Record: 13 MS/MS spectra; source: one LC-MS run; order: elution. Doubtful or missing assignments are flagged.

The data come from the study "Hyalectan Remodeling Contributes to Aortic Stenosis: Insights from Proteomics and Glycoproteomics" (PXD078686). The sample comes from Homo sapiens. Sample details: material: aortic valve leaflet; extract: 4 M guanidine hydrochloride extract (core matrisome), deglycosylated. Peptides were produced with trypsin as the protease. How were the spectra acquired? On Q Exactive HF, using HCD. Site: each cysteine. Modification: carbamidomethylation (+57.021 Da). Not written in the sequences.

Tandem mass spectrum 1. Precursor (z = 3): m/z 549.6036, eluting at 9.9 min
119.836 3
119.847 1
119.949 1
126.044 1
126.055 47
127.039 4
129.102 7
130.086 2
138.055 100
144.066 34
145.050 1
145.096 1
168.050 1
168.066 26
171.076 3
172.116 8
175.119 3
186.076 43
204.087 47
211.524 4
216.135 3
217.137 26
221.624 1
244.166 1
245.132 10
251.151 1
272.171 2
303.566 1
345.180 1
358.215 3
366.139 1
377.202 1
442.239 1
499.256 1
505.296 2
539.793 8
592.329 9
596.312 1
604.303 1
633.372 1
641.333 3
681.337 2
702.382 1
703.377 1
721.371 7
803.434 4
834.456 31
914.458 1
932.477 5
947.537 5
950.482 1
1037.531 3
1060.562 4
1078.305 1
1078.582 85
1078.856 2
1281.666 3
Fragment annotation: 129.102 -> y1-H2O, 130.086 -> y1-NH3, 138.055 -> HexNAc fragment oxonium, 144.066 -> HexNAc fragment oxonium, 168.066 -> HexNAc-2H2O oxonium, 186.076 -> HexNAc-H2O oxonium, 204.087 -> HexNAc oxonium, 216.135 -> int. SK, 217.137 -> a2, 245.132 -> b2, 358.215 -> b3, 366.139 -> HexHexNAc oxonium, 377.202 -> y3, 505.296 -> y4, 539.793 -> Y0²⁺, 592.329 -> y5, 641.333 -> Y1²⁺, 702.382 -> b6, 721.371 -> y6, 803.434 -> b7, 834.456 -> y7, 914.458 -> b8-H2O, 932.477 -> b8, 947.537 -> y8, 1078.582 -> Y0, 1281.666 -> Y1
Match: MILESKTEK + O-linked sugar of composition HexNAc2Hex1 (+568.212 Da) (site open) (90%)

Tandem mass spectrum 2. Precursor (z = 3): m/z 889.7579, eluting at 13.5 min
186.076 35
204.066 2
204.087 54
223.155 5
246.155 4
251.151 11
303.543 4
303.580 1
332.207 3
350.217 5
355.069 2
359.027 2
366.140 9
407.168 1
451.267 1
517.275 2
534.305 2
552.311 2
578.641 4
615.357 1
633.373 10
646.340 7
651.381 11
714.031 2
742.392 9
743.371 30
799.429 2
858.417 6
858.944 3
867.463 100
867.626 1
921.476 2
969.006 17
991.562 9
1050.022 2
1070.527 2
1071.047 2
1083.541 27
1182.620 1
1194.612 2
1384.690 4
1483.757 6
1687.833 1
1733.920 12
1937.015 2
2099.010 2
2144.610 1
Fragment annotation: 186.076 -> HexNAc-H2O oxonium, 204.087 -> HexNAc oxonium, 223.155 -> a2, 246.155 -> y2, 251.151 -> b2, 332.207 -> b3-H2O, 350.217 -> b3, 366.140 -> HexHexNAc oxonium, 451.267 -> b4, 517.275 -> y5, 534.305 -> b5-H2O, 552.311 -> b5, 578.641 -> Y0³⁺, 633.373 -> b6-H2O, 646.340 -> Y1³⁺, 651.381 -> b6, 742.392 -> y14²⁺, 743.371 -> y7, 867.463 -> Y0²⁺, 969.006 -> Y1²⁺, 991.562 -> b9, 1083.541 -> y10, 1182.620 -> y11, 1384.690 -> y13, 1483.757 -> y14, 1733.920 -> Y0, 1937.015 -> Y1
Match: HLVTTVPKDPEAAEAR plus O-linked sugar of composition HexNAc3Hex2 (+933.344 Da), site not determined (90%)

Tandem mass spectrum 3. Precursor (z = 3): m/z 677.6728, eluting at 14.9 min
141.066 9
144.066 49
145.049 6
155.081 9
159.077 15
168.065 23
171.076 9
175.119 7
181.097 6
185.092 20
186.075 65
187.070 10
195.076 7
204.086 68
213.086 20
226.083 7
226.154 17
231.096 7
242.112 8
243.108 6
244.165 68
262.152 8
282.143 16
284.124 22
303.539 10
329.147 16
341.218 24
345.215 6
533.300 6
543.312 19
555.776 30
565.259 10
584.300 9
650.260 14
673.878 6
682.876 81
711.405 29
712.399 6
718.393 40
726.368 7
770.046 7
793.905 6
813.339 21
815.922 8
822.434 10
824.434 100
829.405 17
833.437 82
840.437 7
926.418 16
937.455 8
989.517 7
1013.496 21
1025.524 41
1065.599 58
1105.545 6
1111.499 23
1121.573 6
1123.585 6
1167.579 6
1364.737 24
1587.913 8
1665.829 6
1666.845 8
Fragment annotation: 144.066 -> HexNAc fragment oxonium, 168.065 -> HexNAc-2H2O oxonium, 186.075 -> HexNAc-H2O oxonium, 204.086 -> HexNAc oxonium, 213.086 -> b2-H2O, 226.154 -> y2-H2O, 231.096 -> b2, 244.165 -> y2, 284.124 -> b3-H2O, 345.215 -> y3, 533.300 -> y10²⁺, 543.312 -> y5, 673.878 -> y13-H2O²⁺, 682.876 -> y13²⁺, 711.405 -> y7, 718.393 -> y14²⁺, 822.434 -> y8-H2O, 833.437 -> Y0²⁺, 840.437 -> y8, 937.455 -> b9-H2O, 1065.599 -> y10, 1105.545 -> b11-H2O, 1364.737 -> y13
Match: ETAPTTPKEPAPTTPK with O-linked sugar of composition HexNAc1Hex1 (+365.132 Da); the site is not settled (90%)

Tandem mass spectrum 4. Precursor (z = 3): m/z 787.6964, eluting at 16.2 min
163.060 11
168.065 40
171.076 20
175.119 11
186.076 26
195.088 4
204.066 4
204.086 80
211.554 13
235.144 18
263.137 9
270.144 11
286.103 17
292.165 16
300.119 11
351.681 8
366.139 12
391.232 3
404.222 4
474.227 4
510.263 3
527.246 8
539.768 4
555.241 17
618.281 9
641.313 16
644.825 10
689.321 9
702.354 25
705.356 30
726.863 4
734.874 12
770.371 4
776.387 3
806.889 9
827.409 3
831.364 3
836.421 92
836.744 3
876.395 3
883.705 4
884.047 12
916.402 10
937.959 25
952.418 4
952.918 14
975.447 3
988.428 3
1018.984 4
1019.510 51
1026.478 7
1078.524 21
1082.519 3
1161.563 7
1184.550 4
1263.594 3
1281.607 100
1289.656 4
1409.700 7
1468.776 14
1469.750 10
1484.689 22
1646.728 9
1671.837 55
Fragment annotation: 168.065 -> HexNAc-2H2O oxonium, 175.119 -> y1, 186.076 -> HexNAc-H2O oxonium, 204.086 -> HexNAc oxonium, 235.144 -> a2, 263.137 -> b2, 292.165 -> int. YK, 366.139 -> HexHexNAc oxonium, 391.232 -> b3, 539.768 -> y10²⁺, 734.874 -> Y0²⁺, 836.421 -> Y1²⁺, 937.959 -> Y2²⁺, 1018.984 -> Y3²⁺, 1078.524 -> y10, 1468.776 -> Y0, 1671.837 -> Y1
Match: VYKPSAGN(+892.32)NSLYR (90%)

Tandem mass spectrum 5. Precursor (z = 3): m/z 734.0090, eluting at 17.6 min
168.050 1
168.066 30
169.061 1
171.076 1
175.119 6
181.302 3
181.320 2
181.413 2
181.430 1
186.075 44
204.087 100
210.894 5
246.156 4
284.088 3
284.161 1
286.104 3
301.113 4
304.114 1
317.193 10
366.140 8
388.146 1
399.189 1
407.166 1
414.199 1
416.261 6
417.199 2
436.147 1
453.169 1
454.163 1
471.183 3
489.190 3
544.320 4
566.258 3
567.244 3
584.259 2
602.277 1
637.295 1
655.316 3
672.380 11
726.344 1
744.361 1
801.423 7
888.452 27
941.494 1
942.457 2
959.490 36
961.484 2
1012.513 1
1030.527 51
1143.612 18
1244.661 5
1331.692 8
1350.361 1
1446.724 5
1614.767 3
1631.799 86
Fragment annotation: 168.066 -> HexNAc-2H2O oxonium, 169.061 -> b2-NH3, 175.119 -> y1, 186.075 -> HexNAc-H2O oxonium, 204.087 -> HexNAc oxonium, 246.156 -> y2, 284.088 -> b3-NH3, 286.104 -> int. DST-H2O, 301.113 -> b3, 304.114 -> int. DST, 317.193 -> y3, 366.140 -> HexHexNAc oxonium, 388.146 -> b4, 416.261 -> y4, 417.199 -> int. DSTI, 471.183 -> b5-H2O, 489.190 -> b5, 544.320 -> y5, 602.277 -> b6, 672.380 -> y6, 726.344 -> b8-H2O, 801.423 -> y7, 888.452 -> y8, 942.457 -> y9-NH3, 959.490 -> y9, 1012.513 -> y10-H2O, 1030.527 -> y10, 1143.612 -> y11, 1244.661 -> y12, 1331.692 -> y13, 1446.724 -> y14, 1631.799 -> Y0
Match: GQDSTIAASEQQVAAR, carrying O-linked sugar of composition HexNAc2Hex1 (+568.212 Da) at an undetermined site (90%)

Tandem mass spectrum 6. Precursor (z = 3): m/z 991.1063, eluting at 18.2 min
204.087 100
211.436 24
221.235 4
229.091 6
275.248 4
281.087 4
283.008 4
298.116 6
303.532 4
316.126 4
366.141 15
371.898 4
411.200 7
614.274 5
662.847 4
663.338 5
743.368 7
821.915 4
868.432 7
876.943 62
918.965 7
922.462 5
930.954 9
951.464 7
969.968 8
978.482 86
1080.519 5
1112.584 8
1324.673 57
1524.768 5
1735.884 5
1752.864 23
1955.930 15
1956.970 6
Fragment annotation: 204.087 -> HexNAc oxonium, 229.091 -> b2, 298.116 -> b3-H2O, 316.126 -> b3, 366.141 -> HexHexNAc oxonium, 411.200 -> b4-H2O, 662.847 -> y12²⁺, 743.368 -> y7, 876.943 -> Y0²⁺, 978.482 -> Y1²⁺, 1112.584 -> y10, 1324.673 -> y12, 1524.768 -> y14, 1752.864 -> Y0, 1955.930 -> Y1
Match: N(+1216.42)NSIPDKQITASSSYK as its M+2 isotope (90%)

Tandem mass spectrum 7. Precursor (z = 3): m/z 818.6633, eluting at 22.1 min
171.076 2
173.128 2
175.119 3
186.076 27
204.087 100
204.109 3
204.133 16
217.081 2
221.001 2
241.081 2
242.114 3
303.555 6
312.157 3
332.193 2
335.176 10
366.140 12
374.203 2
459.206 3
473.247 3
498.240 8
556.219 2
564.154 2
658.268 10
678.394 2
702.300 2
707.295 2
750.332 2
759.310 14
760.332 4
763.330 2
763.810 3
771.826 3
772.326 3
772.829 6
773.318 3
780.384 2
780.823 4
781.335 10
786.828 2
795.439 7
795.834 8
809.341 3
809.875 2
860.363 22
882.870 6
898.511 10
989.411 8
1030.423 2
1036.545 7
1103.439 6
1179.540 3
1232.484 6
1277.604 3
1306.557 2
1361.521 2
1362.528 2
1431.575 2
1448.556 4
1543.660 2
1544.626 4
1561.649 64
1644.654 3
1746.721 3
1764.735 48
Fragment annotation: 173.128 -> a2, 186.076 -> HexNAc-H2O oxonium, 204.087 -> HexNAc oxonium, 204.133 -> y2, 217.081 -> int. SE, 312.157 -> b3-H2O, 335.176 -> y3, 366.140 -> HexHexNAc oxonium, 459.206 -> b4, 498.240 -> y4, 556.219 -> b5-NH3, 658.268 -> y5, 702.300 -> b6, 759.310 -> y6, 781.335 -> Y0²⁺, 860.363 -> y7, 882.870 -> Y1²⁺, 989.411 -> y8, 1103.439 -> y9, 1232.484 -> y10, 1361.521 -> y11, 1362.528 -> y11 isotope, 1448.556 -> y12, 1561.649 -> Y0, 1764.735 -> Y1
Match: ISEEN(+892.32)ETTCYMGK (90%)

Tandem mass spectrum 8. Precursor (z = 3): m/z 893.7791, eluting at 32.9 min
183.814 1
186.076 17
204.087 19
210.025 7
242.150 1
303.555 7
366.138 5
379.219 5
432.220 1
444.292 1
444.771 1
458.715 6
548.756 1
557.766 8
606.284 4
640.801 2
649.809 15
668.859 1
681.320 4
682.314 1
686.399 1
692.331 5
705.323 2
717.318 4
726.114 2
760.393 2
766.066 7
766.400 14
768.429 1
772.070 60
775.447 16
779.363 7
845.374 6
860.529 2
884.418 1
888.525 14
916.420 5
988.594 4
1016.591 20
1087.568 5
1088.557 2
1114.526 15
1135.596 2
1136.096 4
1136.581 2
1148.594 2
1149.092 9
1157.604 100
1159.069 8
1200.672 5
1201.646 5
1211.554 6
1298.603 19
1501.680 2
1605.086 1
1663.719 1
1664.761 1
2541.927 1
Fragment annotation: none made
Match: unassigned

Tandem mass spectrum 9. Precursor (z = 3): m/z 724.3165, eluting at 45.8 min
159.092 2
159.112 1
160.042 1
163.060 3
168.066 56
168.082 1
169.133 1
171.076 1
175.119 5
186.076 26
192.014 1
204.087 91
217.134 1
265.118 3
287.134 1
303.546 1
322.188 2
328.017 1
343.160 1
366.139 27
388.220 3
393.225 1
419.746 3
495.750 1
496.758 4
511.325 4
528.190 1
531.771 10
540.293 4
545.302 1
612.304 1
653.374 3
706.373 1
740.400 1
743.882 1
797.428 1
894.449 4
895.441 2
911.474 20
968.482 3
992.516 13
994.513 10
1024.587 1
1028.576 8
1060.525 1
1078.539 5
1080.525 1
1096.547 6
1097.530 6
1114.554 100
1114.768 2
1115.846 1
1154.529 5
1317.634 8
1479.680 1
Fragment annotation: 168.066 -> HexNAc-2H2O oxonium, 175.119 -> y1, 186.076 -> HexNAc-H2O oxonium, 204.087 -> HexNAc oxonium, 322.188 -> y2, 366.139 -> HexHexNAc oxonium, 393.225 -> y3, 528.190 -> Hex2HexNAc oxonium, 540.293 -> y4, 653.374 -> y5, 740.400 -> y6, 797.428 -> y7, 911.474 -> Y0, 1114.554 -> Y1, 1317.634 -> Y2, 1479.680 -> Y3
Match: N(+1257.45)GSLFAFR as its M+2 isotope (90%)

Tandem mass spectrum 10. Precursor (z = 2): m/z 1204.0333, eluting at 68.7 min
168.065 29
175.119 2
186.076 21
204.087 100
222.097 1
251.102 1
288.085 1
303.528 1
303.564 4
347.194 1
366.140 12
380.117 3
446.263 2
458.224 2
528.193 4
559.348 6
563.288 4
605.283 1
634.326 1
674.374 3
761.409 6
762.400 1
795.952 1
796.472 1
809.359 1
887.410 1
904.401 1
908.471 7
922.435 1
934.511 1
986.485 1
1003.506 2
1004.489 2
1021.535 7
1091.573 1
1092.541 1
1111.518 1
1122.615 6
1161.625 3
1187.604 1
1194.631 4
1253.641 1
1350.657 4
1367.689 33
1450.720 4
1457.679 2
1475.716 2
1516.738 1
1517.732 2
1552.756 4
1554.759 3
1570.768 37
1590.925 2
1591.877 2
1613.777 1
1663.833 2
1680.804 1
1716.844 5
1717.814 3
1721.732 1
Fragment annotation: 168.065 -> HexNAc-2H2O oxonium, 186.076 -> HexNAc-H2O oxonium, 204.087 -> HexNAc oxonium, 347.194 -> y3, 366.140 -> HexHexNAc oxonium, 446.263 -> y4, 528.193 -> Hex2HexNAc oxonium, 559.348 -> y5, 674.374 -> y6, 761.409 -> y7, 809.359 -> b7, 908.471 -> y8, 922.435 -> b8, 1003.506 -> b9-H2O, 1004.489 -> b9-NH3, 1092.541 -> b10, 1122.615 -> y10, 1253.641 -> y11, 1367.689 -> Y0, 1570.768 -> Y1, 1716.844 -> Y1+Fuc
Match: N(+1038.38)MTLFSDLVAEK as its M+1 isotope (90%)

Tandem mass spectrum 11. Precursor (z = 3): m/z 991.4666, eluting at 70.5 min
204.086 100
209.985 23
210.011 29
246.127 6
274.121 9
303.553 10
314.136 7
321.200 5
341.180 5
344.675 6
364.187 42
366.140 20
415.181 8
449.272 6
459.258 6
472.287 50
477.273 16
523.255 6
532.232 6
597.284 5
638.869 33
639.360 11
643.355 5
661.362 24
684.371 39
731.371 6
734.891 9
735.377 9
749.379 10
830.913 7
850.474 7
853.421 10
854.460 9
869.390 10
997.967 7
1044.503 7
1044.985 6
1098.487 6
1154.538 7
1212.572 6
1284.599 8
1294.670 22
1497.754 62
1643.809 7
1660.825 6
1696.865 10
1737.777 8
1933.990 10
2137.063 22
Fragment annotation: 204.086 -> HexNAc oxonium, 364.187 -> b3, 366.140 -> HexHexNAc oxonium, 449.272 -> a4, 459.258 -> b4-H2O, 472.287 -> y4, 477.273 -> b4, 684.371 -> y6, 854.460 -> y8, 1294.670 -> y12, 1933.990 -> Y0, 2137.063 -> Y1
Match: TVYLYPNQTGLPDPLSR plus an N-glycan near 1038 Da; its composition is open (90%)

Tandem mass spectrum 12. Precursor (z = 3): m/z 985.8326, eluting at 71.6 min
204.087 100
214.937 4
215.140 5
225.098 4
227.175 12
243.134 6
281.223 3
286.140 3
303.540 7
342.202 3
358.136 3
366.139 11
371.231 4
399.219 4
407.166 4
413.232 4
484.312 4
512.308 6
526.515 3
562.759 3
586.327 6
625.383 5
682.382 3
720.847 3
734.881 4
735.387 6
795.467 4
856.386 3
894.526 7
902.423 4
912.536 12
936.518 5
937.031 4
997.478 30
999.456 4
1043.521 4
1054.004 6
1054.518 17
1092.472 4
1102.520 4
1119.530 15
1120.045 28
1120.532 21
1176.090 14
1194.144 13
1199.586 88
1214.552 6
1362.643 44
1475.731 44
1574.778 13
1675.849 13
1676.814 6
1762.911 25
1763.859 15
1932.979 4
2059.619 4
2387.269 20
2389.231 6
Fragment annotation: 204.087 -> HexNAc oxonium, 227.175 -> b2, 286.140 -> int. VEG, 342.202 -> int. LVE, 366.139 -> HexHexNAc oxonium, 413.232 -> y3, 484.312 -> a5, 512.308 -> b5, 625.383 -> b6, 795.467 -> b8-H2O, 894.526 -> b9-H2O, 902.423 -> y7, 912.536 -> b9, 997.478 -> y8-H2O, 1102.520 -> y9, 1194.144 -> Y0²⁺, 1199.586 -> y10, 1362.643 -> y11, 1475.731 -> y12, 1574.778 -> y13, 1675.849 -> y14, 1762.911 -> y15, 1932.979 -> y17, 2387.269 -> Y0
Match: ILVEGISTVIYPSLQTEMTHR, carrying O-linked sugar of composition HexNAc2Hex1 (+568.212 Da) at an undetermined site (90%)

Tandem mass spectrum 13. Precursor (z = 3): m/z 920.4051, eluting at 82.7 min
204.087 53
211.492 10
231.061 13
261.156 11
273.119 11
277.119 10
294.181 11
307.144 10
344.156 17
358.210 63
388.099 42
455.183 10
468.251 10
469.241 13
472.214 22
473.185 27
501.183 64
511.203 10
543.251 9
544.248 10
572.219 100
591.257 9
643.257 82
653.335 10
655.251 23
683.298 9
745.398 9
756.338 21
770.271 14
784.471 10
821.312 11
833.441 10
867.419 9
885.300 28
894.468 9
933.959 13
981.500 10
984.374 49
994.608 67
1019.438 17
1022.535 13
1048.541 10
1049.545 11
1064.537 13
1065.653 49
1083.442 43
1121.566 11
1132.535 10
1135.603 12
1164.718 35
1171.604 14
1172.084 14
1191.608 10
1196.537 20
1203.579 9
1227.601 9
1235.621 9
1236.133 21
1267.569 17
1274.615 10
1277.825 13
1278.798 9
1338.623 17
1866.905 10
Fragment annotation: none made
Match: unidentified